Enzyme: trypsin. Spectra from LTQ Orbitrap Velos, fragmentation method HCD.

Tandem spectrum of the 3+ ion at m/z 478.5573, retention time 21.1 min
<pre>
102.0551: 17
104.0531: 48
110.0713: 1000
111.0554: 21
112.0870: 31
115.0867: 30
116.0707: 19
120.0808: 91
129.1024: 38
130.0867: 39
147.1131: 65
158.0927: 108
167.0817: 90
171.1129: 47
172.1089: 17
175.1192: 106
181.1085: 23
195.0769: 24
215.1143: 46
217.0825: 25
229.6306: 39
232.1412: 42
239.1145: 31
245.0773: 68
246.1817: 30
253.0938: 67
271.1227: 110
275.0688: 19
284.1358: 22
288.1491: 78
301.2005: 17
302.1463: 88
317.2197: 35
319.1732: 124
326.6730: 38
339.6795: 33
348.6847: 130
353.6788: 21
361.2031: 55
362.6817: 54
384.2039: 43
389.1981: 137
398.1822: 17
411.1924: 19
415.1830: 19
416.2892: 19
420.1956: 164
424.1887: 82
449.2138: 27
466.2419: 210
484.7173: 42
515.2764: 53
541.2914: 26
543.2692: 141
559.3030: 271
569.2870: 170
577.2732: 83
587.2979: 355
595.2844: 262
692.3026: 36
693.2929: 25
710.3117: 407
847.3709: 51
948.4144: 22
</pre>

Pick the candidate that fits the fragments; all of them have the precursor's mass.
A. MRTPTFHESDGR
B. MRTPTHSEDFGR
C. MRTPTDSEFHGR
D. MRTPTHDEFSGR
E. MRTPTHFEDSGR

D fits best.

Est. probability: 99%
Annotated peaks:
m/z 175.1192: y1 +R
m/z 232.1412: y2 +G
m/z 319.1732: y3 +S
m/z 466.2419: y4 +F
m/z 595.2844: y5 +E
m/z 710.3117: y6 +D
m/z 847.3709: y7 +H
m/z 424.1887: y7^2+
m/z 948.4144: y8 +T
m/z 288.1491: b2 +MR
m/z 389.1981: b3 +T
m/z 587.2979: b5 +PT
m/z 362.6817: b6^2+ +H
m/z 420.1956: b7^2+ +D
m/z 484.7173: b8^2+ +E
m/z 158.0927: y1-NH3
m/z 215.1143: y2-NH3
m/z 302.1463: y3-NH3
m/z 449.2138: y4-NH3
m/z 577.2732: y5-H2O
m/z 692.3026: y6-H2O
m/z 415.1830: y7-H2O^2+
m/z 271.1227: b2-NH3
m/z 569.2870: b5-H2O
m/z 353.6788: b6-H2O^2+
m/z 411.1924: b7-H2O^2+
m/z 361.2031: a3
m/z 559.3030: a5
m/z 217.0825: internal DE-CO
m/z 239.1145: internal TH
m/z 245.0773: internal DE
m/z 253.0938: internal HD
m/z 102.0551: imm E
m/z 104.0531: imm M
m/z 110.0713: imm H
m/z 112.0870: imm R-NH3
m/z 120.0808: imm F